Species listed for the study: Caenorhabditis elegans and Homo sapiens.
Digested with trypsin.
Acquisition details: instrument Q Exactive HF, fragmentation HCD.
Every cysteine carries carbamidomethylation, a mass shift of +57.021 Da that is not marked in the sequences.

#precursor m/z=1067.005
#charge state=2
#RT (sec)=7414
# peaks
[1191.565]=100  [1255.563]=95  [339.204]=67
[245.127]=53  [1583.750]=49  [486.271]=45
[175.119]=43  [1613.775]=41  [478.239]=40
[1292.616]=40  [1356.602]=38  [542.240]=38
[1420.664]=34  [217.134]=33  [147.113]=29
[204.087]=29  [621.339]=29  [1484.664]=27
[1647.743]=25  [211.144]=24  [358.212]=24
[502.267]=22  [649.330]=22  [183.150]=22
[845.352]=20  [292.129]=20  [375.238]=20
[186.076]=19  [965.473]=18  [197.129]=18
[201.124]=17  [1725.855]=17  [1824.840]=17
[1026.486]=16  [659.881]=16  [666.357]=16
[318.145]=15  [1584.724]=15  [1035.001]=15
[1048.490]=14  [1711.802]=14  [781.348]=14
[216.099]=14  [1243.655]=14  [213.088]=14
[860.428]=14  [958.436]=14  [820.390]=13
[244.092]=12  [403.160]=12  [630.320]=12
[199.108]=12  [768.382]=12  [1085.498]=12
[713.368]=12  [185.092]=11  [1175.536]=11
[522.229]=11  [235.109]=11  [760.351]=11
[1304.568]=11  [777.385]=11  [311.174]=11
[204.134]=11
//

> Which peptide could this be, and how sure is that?
FPLQYQTPEAITSDGM(+15.99)YR [0.99]

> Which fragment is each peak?
* 175.119 = y(1)
* 217.134 = a(2)
* 245.127 = b(2)
* 339.204 = PLQ internal
* 358.212 = b(3)
* 478.239 = y(4)-CH4SO
* 486.271 = b(4)
* 502.267 = PLQY internal
* 542.240 = y(4)
* 621.339 = a(5)
* 630.320 = PLQYQ internal
* 649.330 = b(5)
* 777.385 = b(6)
* 781.348 = y(7)-CH4SO
* 845.352 = y(7)
* 860.428 = b(7)-H2O
* 958.436 = y(8)
* 965.473 = y(9)-CH4SO
* 1035.001 = precursor-CH4SO^2+
* 1191.565 = y(11)-CH4SO
* 1255.563 = y(11)
* 1292.616 = y(12)-CH4SO
* 1356.602 = y(12)
* 1420.664 = y(13)-CH4SO
* 1484.664 = y(13)
* 1647.743 = y(14)
* 1711.802 = y(15)-CH4SO

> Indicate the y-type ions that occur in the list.
y1, y4, y7, y8, y11, y12, y13 and y14.